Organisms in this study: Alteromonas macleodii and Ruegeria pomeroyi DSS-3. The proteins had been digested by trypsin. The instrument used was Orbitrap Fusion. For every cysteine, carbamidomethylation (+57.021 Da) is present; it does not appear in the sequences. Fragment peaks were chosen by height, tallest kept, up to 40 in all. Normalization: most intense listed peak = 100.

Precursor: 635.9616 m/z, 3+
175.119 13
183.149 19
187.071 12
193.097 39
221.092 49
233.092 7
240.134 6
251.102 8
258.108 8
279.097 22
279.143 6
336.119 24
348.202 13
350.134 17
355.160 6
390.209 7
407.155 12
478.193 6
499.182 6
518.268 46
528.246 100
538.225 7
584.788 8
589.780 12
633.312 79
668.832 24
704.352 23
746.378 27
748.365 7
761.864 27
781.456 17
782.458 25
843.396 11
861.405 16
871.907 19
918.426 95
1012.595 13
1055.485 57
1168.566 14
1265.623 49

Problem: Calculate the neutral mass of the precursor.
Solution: 1904.863 Da, calculated as (m/z − 1.00728) × 3.

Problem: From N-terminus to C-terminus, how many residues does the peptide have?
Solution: 17 residues in total.

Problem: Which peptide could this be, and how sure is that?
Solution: YGYDAAPIHGDLDQSQR
Reliability: 0.99
Runners-up: none close

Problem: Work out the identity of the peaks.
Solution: y1 = 175.119, y3 = 390.209, y4 = 518.268, y6 = 746.378, y7 = 861.405, y8 = 918.426, y9 = 1055.485, y9 2+ = 528.246, y10 = 1168.566, y10 2+ = 584.788, y11 = 1265.623, y11 2+ = 633.312, y12 2+ = 668.832, y13 2+ = 704.352, y14 2+ = 761.864, y15 2+ = 843.396, y16 2+ = 871.907, b2 = 221.092, b4 = 499.182, a2 = 193.097, internal-DA = 187.071, internal-AAP = 240.134, internal-YD-CO = 251.102, internal-DAA = 258.108, internal-YD = 279.097, internal-GYD = 336.119, internal-PIH = 348.202, internal-YDA = 350.134, internal-DAAP = 355.160, internal-GYDA = 407.155

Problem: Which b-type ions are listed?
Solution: b2 and b4.

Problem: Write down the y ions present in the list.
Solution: y1, y3, y4, y6, y7, y8, y9, y10, y11, y12, y13, y14, y15 and y16.

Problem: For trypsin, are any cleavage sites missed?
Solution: Count: 0.